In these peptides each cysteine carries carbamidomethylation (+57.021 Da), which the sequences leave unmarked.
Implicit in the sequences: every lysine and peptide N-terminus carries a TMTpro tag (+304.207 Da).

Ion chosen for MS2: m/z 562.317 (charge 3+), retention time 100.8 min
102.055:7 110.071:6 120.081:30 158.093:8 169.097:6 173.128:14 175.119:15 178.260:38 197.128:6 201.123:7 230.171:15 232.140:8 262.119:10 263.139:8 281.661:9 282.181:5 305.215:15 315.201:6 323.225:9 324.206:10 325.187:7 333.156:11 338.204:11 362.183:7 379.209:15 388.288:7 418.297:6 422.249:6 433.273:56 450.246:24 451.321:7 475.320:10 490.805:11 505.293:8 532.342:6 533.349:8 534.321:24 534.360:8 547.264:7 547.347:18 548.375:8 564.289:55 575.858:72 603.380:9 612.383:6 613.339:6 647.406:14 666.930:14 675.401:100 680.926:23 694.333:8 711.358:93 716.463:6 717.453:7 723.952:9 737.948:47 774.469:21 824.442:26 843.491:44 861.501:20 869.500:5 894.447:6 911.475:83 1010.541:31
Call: QEIVSLFNAFGR 99%
Formula: C71[13C]7H122N18[15N]2O21 | Bond coverage: 10 of 11 | From protein: ERO1-like protein alpha (Ero1a, Q8R180) | Protein's organism: Mus musculus | Precursor neutral mass: 1683.929 Da
Fragment assignments: 102.055 [immonium E] | 120.081 [immonium F] | 158.093 [y1-NH3] | 173.128 [internal-SL-CO] | 175.119 [y1] | 201.123 [internal-SL] | 232.140 [y2] | 262.119 [internal-FN] | 305.215 [tag ion] | 333.156 [internal-FNA] | 362.183 [y3-NH3] | 379.209 [y3] | 433.273 [b1] | 450.246 [y4] | 534.321 [a2] | 547.264 [y5-NH3] | 564.289 [y5] | 647.406 [a3] | 675.401 [b3] | 694.333 [y6-NH3] | 711.358 [y6] | 774.469 [b4] | 824.442 [y7] | 843.491 [b5-H2O] | 861.501 [b5] | 894.447 [y8-NH3] | 911.475 [y8] | 1010.541 [y9]

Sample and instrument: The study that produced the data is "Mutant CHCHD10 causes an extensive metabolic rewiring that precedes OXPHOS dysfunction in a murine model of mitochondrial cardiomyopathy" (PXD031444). Source species: Mus musculus. Experimental condition: material: heart. Protease: trypsin. Run on Orbitrap Fusion Lumos, fragmented with HCD.